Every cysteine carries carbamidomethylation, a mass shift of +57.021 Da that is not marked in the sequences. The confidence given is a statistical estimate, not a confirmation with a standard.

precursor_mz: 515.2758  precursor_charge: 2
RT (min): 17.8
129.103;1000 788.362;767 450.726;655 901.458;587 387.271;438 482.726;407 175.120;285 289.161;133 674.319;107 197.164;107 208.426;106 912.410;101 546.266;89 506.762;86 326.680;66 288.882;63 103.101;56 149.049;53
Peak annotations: y1 at 175.120 | y2 at 289.161 | y4 at 546.266 | y5 at 674.319 | y6 at 788.362 | y7 at 901.458 | prec-NH3++ at 506.762
Shortlist:
1) KLNQQENR | 0.99
Chemical formula: C41H72N16O15; Mass error: +0.7 ppm; Protein match: Filamin A-interacting protein 1-like (FILIP1L, Q4L180); Location: 749-756; Protein's organism: Homo sapiens

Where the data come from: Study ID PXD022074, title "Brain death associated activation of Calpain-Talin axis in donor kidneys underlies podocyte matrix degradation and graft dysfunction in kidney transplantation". The sample was taken from Homo sapiens. Sample details: run type: fraction series; material: kidney cortex biopsy, pooled; fraction: gel slice 08. The proteins were cleaved with trypsin. The peptides were measured on Q Exactive HF.